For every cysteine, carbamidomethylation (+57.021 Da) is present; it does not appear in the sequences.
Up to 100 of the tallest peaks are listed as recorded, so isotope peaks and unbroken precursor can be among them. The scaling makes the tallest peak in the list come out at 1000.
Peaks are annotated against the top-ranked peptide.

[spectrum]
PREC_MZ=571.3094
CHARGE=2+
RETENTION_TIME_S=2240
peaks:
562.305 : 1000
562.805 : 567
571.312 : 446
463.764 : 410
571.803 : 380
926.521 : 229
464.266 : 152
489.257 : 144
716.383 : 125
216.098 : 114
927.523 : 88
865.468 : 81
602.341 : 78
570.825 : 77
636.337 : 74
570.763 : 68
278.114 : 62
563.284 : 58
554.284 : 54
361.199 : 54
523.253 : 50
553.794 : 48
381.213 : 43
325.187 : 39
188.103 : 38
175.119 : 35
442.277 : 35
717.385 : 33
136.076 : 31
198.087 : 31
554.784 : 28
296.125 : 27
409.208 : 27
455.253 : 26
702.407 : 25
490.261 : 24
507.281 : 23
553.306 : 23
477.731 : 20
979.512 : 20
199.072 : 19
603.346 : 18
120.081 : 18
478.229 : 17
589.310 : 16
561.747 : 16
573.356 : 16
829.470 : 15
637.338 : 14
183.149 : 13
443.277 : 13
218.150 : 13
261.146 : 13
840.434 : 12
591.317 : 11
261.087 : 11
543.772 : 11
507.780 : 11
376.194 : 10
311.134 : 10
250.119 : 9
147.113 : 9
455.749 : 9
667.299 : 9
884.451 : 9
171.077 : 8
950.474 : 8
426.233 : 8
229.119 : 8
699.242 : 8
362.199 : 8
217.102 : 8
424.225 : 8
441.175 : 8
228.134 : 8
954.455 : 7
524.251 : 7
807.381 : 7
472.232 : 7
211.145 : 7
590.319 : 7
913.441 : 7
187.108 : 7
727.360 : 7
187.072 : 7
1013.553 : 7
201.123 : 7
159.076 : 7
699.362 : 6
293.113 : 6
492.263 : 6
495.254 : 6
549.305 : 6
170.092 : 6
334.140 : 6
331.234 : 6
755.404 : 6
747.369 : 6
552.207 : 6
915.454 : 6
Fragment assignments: 175.119: y1, 183.149: internal-PI-CO, 188.103: a2, 198.087: b2-H2O, 199.072: b2-NH3, 211.145: internal-PI, 216.098: b2, 217.102: b2 isotope, 228.134: internal-IN, 296.125: b3-NH3, 325.187: internal-PIN, 361.199: y2, 362.199: y2 isotope, 409.208: b4-NH3, 426.233: b4, 455.253: y7-NH3²⁺, 463.764: y7²⁺, 464.266: y7²⁺ isotope, 472.232: y3-NH3, 489.257: y3, 490.261: y3 isotope, 507.281: y8²⁺, 507.780: y8²⁺ isotope, 523.253: b5-NH3, 562.305: p-H2O²⁺, 562.805: p-H2O²⁺ isotope, 571.312: p²⁺, 602.341: y4, 603.346: y4 isotope, 636.337: b6-NH3, 637.338: b6-NH3 isotope, 699.362: y5-NH3, 716.383: y5, 717.385: y5 isotope, 829.470: y6, 926.521: y7, 927.523: y7 isotope, 950.474: b8-NH3, 1013.553: y8
Plausible peptides: {"QSPINIQWR": 0.99}
Molecular formula: C51H80N16O14 | Mass error: +0.2 ppm

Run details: The technique used to fragment the peptides was HCD. Material: synthetic peptides.